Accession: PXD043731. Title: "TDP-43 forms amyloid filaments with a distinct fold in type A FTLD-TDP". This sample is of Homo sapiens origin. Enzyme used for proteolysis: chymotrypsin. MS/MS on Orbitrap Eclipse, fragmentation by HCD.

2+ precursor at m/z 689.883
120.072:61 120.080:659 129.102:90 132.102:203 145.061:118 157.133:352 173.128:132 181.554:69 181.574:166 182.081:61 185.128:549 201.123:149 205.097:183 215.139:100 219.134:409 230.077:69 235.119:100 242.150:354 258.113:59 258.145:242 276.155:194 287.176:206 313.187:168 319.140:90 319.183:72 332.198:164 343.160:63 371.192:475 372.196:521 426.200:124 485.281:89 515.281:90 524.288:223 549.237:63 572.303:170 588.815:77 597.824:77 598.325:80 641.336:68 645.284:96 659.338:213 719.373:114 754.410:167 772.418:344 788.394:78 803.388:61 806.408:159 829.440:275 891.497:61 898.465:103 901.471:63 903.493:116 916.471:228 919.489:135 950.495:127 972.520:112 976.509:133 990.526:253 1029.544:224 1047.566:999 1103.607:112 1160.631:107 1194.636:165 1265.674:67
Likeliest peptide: IAFPSKTSASIGSL 0.99
Mods: none
Theoretical neutral mass: 1377.7504 Da
Explained intensity: 50%
Cleavages seen: 8 of 13
From protein: Myelin proteolipid protein (PLP1, P60201)
Position in protein: 187-200
Specificity: one end was not made by the enzyme
Residues whose order the peaks leave open: P4-A9
Matched peaks: 132.102 is y1, 219.134 is y2, 276.155 is y3, 1047.566 is y11, 524.288 is y11^2, 1194.636 is y12, 597.824 is y12^2, 1265.674 is y13, 185.128 is b2, 332.198 is b3, 903.493 is b9, 990.526 is b10, 1103.607 is b11, 1160.631 is b12, 201.123 is y2-18, 258.145 is y3-18, 515.281 is y11-18^2, 588.815 is y12-18^2, 972.520 is b10-18, 572.303 is b12-17^2, 157.133 is a2, 145.061 is internal-GS, 313.187 is internal-PSK, 120.080 is immonium F, 598.325 is y12^2+i